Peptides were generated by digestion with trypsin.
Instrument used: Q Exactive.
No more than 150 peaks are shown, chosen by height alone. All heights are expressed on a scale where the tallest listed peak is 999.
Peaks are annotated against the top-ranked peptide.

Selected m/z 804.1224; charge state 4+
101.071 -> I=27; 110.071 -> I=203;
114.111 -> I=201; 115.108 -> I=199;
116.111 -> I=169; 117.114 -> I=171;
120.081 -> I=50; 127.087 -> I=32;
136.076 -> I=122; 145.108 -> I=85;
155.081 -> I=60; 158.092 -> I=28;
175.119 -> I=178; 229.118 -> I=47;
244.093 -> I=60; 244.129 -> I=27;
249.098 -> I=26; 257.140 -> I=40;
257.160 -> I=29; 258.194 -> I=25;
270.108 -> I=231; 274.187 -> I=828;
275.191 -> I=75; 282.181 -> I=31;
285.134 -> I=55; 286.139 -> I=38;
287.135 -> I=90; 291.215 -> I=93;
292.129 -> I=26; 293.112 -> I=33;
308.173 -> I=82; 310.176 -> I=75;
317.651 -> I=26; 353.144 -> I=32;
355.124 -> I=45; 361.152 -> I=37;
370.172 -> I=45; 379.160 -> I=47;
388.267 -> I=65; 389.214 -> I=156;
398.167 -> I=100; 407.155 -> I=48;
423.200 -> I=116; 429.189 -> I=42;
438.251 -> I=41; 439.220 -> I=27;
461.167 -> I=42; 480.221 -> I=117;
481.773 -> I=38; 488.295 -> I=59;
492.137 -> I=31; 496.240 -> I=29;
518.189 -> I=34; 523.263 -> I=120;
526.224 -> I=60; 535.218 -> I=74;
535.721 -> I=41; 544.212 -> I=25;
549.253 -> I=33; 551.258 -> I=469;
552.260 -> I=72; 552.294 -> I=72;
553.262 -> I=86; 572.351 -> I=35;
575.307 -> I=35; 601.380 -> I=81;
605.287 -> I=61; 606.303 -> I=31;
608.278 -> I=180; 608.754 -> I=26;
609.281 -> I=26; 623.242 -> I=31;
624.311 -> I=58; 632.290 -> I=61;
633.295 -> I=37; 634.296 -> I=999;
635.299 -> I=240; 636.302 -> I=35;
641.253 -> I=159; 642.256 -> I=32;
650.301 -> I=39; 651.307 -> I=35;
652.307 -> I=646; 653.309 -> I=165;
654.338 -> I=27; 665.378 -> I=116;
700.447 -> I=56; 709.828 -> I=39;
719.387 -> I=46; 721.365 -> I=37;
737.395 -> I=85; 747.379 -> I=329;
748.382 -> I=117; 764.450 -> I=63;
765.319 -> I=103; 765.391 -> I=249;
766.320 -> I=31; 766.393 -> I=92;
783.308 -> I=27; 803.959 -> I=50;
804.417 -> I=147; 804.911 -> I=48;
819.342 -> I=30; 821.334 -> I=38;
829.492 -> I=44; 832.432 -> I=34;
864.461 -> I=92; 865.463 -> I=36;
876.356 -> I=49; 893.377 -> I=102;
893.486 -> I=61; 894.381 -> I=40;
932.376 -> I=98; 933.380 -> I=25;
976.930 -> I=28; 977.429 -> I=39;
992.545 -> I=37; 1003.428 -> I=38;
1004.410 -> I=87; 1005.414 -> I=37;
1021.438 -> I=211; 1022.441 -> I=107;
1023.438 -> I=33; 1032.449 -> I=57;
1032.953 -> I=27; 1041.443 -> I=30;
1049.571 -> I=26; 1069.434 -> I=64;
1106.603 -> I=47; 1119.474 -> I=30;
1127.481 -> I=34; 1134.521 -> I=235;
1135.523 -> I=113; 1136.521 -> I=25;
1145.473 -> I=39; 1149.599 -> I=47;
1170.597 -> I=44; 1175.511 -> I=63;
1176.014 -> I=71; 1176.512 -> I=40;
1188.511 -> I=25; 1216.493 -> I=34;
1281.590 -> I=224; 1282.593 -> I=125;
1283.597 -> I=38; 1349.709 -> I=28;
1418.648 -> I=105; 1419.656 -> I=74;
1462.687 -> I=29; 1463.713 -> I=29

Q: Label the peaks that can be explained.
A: 634.296 b5-H2O | 274.187 y2 | 652.307 b5 | 551.258 b4 | 747.379 b6-H2O | 765.391 b6 | 635.299 b5-H2O M+1 | 1134.521 y9 | 270.108 int(PGD) | 1281.590 y10 | 1021.438 y8 | 110.071 imm H | 114.111 reporter | 115.108 reporter | 175.119 y1 | 117.114 reporter | 116.111 reporter | 653.309 b5 M+1 | 389.214 y3 | 1282.593 y10 M+1 | 136.076 imm Y | 523.263 a4 | 480.221 b3 | 748.382 b6-H2O M+1 | 423.200 b2 | 1135.523 y9 M+1 | 1022.441 y8 M+1 | 1418.648 y11 | 765.319 y6 | 893.377 y7 | 398.167 int(PGDQ) | 864.461 b7 | 766.393 b6 M+1 | 1004.410 y8-NH3 | 737.395 a6 | 145.108 cleaved tag | 308.173 b1 | 275.191 y2 M+1 | 1419.656 y11 M+1 | 552.260 b4 M+1 | 1176.014 y20²⁺ M+1 | 1175.511 y20²⁺ | 605.287 y5 | 632.290 y10-H2O²⁺ | 526.224 int(PGDQGA) | 244.093 int(DQ) | 155.081 int(PG) | 624.311 a5 | 1032.449 y17-NH3²⁺ | 285.134 int(HF) | 120.081 imm F | 876.356 y7-NH3 | 407.155 int(DYQ) | 429.189 int(YQH) | 257.140 int(HF-CO) | 1176.512 y20²⁺ M+2 | 894.381 y7 M+1 | 709.828 y11²⁺ | 977.429 y16²⁺ M+1 | 1003.428 y8-H2O | 1283.597 y10 M+2 | 1005.414 y8-NH3 M+1 | 865.463 b7 M+1 | 636.302 b5-H2O M+2 | 1023.438 y8 M+2 | 127.087 int(PG-CO) | 492.137 int(C[Carbamidomethyl]TDD) | 766.320 y6 M+1 | 257.160 y2-NH3 | 976.930 y16²⁺ | 158.092 y1-NH3 | 1032.953 y17-NH3²⁺ M+1 | 101.071 imm Q | 292.129 int(YQ) | 544.212 int(DYQH) | 1136.521 y9 M+2

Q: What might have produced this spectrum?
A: [iTRAQ4plex]-YDGATIVPGDQGADYQHFIQQC[Carbamidomethyl]TDDVR (99%)

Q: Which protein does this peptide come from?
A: Coactosin-like protein (Cotl1, Q9CQI6), residues 31 to 57.

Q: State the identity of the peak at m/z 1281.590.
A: The ion at m/z 1281.590 is y10, corresponding to the last 10 residues (FIQQCTDDVR), charge 1+.